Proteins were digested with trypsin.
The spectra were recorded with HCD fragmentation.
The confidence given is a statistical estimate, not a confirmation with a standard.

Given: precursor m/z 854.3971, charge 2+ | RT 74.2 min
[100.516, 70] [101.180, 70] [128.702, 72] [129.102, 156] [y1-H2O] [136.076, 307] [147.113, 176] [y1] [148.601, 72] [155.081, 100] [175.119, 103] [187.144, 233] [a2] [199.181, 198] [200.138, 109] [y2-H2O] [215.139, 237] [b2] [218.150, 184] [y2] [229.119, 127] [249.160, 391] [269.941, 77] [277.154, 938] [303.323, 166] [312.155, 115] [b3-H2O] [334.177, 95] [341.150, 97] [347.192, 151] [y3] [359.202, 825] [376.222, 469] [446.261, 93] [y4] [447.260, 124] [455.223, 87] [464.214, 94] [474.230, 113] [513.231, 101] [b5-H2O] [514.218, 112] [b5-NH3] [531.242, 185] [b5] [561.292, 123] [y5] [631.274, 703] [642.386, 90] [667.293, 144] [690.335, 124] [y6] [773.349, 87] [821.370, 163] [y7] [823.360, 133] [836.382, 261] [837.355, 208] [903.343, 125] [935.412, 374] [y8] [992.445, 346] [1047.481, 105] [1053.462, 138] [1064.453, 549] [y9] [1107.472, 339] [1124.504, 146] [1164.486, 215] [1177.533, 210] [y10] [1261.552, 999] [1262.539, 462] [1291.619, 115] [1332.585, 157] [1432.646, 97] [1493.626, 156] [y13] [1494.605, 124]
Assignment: ITDSNLENMEDVEAK
Assignment confidence: 90%
Monoisotopic mass: 1706.7669 Da | Precursor mass error: +7.5 ppm | Intensity explained: 27% | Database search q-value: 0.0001 | Observed mass: 1706.780 Da | Residues the ladder does not order: I1-T2, D3-N5